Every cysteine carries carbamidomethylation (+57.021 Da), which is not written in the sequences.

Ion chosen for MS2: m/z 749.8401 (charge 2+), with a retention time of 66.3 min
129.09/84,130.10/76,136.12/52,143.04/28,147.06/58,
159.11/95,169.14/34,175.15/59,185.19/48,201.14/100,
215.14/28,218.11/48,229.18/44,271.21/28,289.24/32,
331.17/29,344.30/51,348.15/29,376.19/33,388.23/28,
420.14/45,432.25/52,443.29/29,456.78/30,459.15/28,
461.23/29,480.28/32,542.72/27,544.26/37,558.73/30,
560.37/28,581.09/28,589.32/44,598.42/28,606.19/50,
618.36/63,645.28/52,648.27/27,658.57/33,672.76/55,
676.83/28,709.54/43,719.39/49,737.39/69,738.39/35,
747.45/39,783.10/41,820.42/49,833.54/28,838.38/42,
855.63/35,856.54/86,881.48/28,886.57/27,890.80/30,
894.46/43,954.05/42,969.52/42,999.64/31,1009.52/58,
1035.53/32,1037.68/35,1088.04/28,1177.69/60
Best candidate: DIM(+15.99)NDFEDATIAK [firm]
Modified residues: oxidation on M3 | Formula: C63H99N15O25S | Matched intensity: 26% | Backbone bonds with an ion: 10 of 12 | Neutral mass: 1497.666 Da | Stretches of unproven order: D1-I2, D8-A9
Peak assignments: 129.09 is y1-H2O; 147.06 is y1; 201.14 is a2; 218.11 is y2; 229.18 is b2; 331.17 is y3; 348.15 is a3; 376.19 is b3; 432.25 is y4; 618.36 is y6; 747.45 is y7; 881.48 is b7; 894.46 is y8; 1009.52 is y9

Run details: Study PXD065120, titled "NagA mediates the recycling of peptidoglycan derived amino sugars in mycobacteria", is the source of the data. Organism(s): Mycolicibacterium smegmatis. For digestion, trypsin was used. What were the spectra measured on? Orbitrap Fusion. Expect fragment mass errors of up to 0.5 m/z.